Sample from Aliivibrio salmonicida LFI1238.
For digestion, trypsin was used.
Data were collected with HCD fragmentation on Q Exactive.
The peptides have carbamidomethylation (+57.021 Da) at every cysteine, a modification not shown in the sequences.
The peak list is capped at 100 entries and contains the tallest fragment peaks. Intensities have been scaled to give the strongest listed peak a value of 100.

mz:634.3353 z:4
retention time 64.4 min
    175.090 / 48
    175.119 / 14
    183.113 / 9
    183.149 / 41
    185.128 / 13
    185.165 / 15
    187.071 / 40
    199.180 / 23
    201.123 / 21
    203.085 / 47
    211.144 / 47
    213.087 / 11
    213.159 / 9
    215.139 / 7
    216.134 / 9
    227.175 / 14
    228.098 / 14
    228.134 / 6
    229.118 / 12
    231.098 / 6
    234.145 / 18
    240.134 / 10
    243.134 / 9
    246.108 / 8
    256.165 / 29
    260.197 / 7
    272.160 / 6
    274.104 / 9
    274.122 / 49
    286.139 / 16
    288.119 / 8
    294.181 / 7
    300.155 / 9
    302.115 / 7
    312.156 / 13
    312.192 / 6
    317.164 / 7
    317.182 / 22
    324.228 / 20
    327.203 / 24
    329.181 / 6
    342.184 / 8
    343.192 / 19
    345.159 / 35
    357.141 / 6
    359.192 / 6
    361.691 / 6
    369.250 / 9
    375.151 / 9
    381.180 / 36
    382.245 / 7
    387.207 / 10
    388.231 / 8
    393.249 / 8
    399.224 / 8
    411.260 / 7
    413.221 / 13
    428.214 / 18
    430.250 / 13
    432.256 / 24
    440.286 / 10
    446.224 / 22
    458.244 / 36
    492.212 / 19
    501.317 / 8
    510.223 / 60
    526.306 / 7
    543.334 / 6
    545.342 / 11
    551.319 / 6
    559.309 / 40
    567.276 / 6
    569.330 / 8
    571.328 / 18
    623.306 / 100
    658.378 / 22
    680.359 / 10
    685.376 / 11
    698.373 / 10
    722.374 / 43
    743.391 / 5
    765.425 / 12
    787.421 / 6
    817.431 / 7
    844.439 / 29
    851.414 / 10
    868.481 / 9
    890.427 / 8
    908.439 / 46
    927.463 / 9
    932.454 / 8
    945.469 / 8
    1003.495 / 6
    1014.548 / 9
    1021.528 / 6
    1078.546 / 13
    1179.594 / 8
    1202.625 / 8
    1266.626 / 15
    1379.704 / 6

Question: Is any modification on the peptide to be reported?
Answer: Yes, the peptide has oxidation on M23.

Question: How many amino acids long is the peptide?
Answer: The peptide has 25 residues.

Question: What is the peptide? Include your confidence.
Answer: AMAALLSGETPLLSTGLGEVLEM(ox)SK (confident)

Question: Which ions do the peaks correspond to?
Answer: 623.306 is y5, 510.223 is y4, 274.122 is b3, 175.090 is a2, 211.144 is internal-PL, 203.085 is b2, 908.439 is y8, 722.374 is y6, 183.149 is internal-PL-CO, 187.071 is internal-GE, 559.309 is y5-CH4SO, 381.180 is y3, 458.244 is b5, 345.159 is b4, 844.439 is y8-CH4SO, 256.165 is internal-AAL, 199.180 is internal-LL-CO, 446.224 is y4-CH4SO, 658.378 is y6-CH4SO, 317.182 is y3-CH4SO, 201.123 is internal-LS, 324.228 is internal-PLL, 492.212 is y4-H2O, 234.145 is y2, 571.328 is b6, 286.139 is internal-GEV, 1266.626 is y12, 185.165 is internal-VL-CO, 228.098 is internal-STG-H2O, 227.175 is internal-LL, 312.156 is y5(2+), 1078.546 is y10, 185.128 is internal-AL, 430.250 is a5, 229.118 is internal-EV, 213.087 is internal-ET-H2O, 851.414 is y7, 387.207 is internal-MAAL, 243.134 is internal-LE, 300.155 is internal-LGE, 369.250 is internal-AALL, 274.104 is internal-SGE, 1014.548 is y10-CH4SO, 183.113 is internal-LS-H2O, 213.159 is internal-VL, 375.151 is internal-SGET, 216.134 is y2-H2O, 927.463 is b10-H2O, 890.427 is y8-H2O, 945.469 is b10, 246.108 is internal-STG, 1179.594 is y11, 569.330 is internal-PLLSTG, 399.224 is internal-LGEV, 1202.625 is y12-CH4SO, 288.119 is internal-GET, 294.181 is internal-TPL-H2O, 411.260 is internal-PLLS, 317.164 is a4, 215.139 is internal-LE-CO, 1379.704 is y13, 359.192 is internal-LSTG, 228.134 is internal-GLG, 361.691 is y6(2+), 312.192 is internal-TPL, 1021.528 is y9, 787.421 is y7-CH4SO, 543.334 is a6, 272.160 is internal-TGL, 329.181 is internal-TGLG, 231.098 is internal-ET

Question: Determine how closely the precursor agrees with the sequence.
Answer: Theory gives m/z 634.3328; the error is then +4.0 ppm.

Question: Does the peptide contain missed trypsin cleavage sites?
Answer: None were missed.

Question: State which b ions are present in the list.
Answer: b2, b3, b4, b5, b6 and b10.

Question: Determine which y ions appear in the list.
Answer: y2, y3, y4, y5, y6, y7, y8, y9, y10, y11, y12 and y13.